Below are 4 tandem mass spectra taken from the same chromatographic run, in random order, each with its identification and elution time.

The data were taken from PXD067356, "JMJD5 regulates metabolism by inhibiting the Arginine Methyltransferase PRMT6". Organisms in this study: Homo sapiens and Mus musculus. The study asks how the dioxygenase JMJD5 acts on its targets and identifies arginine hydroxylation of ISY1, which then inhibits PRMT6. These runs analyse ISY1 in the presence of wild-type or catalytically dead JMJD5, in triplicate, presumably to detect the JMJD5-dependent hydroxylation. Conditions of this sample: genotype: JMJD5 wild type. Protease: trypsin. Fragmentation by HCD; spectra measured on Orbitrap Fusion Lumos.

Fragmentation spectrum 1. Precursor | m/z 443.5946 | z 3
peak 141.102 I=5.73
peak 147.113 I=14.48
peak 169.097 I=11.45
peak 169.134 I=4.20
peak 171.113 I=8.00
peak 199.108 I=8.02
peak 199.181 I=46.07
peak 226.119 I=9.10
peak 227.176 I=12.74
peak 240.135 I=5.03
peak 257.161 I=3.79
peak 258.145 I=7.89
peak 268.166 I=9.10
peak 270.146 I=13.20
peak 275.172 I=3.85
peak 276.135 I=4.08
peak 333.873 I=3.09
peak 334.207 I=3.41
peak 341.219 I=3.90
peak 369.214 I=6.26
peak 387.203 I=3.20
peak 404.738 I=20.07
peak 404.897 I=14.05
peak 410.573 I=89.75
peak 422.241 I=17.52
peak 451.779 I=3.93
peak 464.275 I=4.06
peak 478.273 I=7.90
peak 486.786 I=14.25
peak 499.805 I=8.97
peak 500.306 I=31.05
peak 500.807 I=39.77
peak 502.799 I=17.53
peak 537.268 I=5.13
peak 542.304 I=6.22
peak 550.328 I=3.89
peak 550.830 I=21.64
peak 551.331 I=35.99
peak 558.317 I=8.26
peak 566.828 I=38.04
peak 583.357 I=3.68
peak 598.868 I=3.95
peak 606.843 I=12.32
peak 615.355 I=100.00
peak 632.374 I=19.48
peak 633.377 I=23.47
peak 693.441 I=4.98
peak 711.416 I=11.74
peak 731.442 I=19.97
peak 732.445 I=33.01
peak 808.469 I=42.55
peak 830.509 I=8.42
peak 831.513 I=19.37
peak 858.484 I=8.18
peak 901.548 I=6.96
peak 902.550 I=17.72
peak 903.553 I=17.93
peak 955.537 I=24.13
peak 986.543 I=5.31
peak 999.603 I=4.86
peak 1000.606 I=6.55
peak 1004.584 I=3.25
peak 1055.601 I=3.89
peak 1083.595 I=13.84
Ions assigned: 615.355 -> y10^2 | 410.573 -> y10^3 | 566.828 -> y9^2 | 502.799 -> y8^2 | 422.241 -> y3 | 147.113 -> y1 | 606.843 -> y10-NH3^2 | 558.317 -> y9-NH3^2 | 258.145 -> y2-NH3 | 537.268 -> y4 | 693.441 -> internal-PQVRVL | 169.134 -> a2 | 275.172 -> y2 | 257.161 -> y2-H2O | 1004.584 -> y8
Candidate: VPQVRVLDFQK [firm, 99%]
RT: 34.6 min

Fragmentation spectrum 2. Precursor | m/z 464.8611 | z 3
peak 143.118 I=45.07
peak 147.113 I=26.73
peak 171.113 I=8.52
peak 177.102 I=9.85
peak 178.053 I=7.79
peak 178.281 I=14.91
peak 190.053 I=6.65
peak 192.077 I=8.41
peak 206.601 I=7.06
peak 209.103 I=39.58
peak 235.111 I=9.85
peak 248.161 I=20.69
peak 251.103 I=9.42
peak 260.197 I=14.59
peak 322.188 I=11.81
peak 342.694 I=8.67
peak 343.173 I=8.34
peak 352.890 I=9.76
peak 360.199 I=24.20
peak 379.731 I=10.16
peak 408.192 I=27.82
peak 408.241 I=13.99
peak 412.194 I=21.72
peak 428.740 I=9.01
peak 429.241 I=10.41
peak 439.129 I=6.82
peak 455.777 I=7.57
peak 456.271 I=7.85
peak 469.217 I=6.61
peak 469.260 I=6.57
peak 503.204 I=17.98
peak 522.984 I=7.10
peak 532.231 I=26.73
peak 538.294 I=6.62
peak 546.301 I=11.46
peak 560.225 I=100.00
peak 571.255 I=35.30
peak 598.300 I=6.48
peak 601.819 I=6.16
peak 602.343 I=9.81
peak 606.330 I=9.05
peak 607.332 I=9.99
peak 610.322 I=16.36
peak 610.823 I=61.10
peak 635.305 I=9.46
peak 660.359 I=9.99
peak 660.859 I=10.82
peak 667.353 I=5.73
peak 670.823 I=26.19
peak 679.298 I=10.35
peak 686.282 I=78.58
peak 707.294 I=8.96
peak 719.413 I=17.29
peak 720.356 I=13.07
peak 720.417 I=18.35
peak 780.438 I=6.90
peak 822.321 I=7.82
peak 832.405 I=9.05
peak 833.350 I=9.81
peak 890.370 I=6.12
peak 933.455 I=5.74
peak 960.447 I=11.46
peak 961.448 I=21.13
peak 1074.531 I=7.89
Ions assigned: 560.225 -> b5 | 686.282 -> y5 | 571.255 -> y4 | 408.192 -> y3 | 147.113 -> y1 | 532.231 -> a5 | 248.161 -> y2 | 503.204 -> b4 | 679.298 -> a6 | 833.350 -> y6 | 707.294 -> b6 | 343.173 -> b3 | 822.321 -> b7 | 439.129 -> internal-DYC[Carbamidomethyl] | 890.370 -> y7
Candidate: REGC[Carbamidomethyl]GFDYC[Carbamidomethyl]TK [firm, 99%]
RT: 21.6 min

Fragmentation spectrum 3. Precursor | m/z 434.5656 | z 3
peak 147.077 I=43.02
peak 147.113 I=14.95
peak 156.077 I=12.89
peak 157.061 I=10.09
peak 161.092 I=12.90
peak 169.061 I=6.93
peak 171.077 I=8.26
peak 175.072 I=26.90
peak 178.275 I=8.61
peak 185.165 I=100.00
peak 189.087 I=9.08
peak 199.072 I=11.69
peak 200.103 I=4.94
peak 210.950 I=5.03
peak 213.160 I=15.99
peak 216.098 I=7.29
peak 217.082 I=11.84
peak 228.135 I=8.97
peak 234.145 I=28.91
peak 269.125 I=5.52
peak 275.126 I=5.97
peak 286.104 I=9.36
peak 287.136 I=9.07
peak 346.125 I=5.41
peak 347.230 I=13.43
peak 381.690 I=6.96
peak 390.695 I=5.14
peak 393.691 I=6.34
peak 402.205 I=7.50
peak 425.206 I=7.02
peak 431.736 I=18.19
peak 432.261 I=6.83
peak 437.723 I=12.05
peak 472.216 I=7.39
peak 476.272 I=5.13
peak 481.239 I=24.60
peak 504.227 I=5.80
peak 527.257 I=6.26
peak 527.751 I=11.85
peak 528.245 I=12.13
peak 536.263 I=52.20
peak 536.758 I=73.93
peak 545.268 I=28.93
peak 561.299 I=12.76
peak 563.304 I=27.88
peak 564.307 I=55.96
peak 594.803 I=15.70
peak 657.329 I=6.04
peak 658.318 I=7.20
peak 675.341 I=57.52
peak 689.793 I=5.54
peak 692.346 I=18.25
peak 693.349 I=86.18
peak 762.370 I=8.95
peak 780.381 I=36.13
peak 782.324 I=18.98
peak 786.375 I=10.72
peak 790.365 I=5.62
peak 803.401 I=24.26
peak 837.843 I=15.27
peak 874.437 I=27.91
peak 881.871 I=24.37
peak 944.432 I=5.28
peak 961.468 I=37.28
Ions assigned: 185.165 -> a2 | 536.758 -> y9-NH3^2 | 675.341 -> y5 | 536.263 -> y9-H2O^2 | 961.468 -> y8 | 545.268 -> y9^2 | 874.437 -> y7 | 481.239 -> y8^2 | 803.401 -> y6 | 213.160 -> b2 | 594.803 -> y10^2 | 147.113 -> y1 | 561.299 -> y4 | 437.723 -> y7^2 | 786.375 -> y6-NH3 | 287.136 -> internal-QSA | 228.135 -> internal-VQ | 402.205 -> y6^2 | 216.098 -> internal-QS | 658.318 -> y5-NH3 | 432.261 -> y3 | 393.691 -> y6-NH3^2 | 657.329 -> y5-H2O | 269.125 -> internal-QSA-H2O | 200.103 -> internal-AQ
Candidate: LVQSAQNEREK [firm, 99%]
Probably co-isolated: SSESELSK (2+), giving 175.072 -> b2 | 234.145 -> y2 | 347.230 -> y3 | 476.272 -> y4 | 563.304 -> y5 | 692.346 -> y6
RT: 7.4 min

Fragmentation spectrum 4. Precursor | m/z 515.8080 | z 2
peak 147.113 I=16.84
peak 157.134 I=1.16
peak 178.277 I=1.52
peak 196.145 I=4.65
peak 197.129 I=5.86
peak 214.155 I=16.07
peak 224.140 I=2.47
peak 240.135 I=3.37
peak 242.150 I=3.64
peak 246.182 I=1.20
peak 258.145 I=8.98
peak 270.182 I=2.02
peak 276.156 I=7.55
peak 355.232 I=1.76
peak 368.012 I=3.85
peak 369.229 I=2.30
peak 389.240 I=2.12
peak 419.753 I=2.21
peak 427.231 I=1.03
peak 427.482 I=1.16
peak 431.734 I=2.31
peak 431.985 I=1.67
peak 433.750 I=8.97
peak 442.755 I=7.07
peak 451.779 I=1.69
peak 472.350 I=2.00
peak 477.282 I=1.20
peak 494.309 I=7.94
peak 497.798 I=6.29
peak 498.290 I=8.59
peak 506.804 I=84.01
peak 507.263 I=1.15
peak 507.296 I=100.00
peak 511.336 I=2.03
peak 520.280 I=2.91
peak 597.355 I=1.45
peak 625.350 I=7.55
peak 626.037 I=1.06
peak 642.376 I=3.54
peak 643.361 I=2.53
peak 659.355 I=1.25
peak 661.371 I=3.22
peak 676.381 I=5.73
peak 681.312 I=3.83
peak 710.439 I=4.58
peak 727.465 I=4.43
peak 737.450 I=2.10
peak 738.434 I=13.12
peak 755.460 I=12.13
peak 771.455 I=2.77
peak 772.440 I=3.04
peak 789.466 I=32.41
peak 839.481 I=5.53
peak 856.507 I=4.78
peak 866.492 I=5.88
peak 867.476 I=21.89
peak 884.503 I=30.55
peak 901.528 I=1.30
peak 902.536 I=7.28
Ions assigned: 507.296 -> p-NH3^2 | 506.804 -> p-H2O^2 | 789.466 -> y6 | 884.503 -> b7 | 867.476 -> b7-NH3 | 147.113 -> y1 | 214.155 -> a2 | 738.434 -> b6-NH3 | 755.460 -> b6 | 258.145 -> y2-H2O | 433.750 -> b7-H2O^2 | 494.309 -> b4-NH3 | 276.156 -> y2 | 625.350 -> b5-NH3 | 442.755 -> b7^2 | 866.492 -> b7-H2O | 676.381 -> y5 | 856.507 -> a7 | 727.465 -> a6 | 242.150 -> b2 | 642.376 -> b5 | 772.440 -> y6-NH3 | 520.280 -> y4 | 771.455 -> y6-H2O | 224.140 -> b2-H2O | 369.229 -> b6-H2O^2 | 389.240 -> y3 | 737.450 -> b6-H2O | 511.336 -> b4 | 355.232 -> b3 | 451.779 -> y7^2 | 659.355 -> y5-NH3
Candidate: QILRMLEK [firm, 99%]
RT: 29.8 min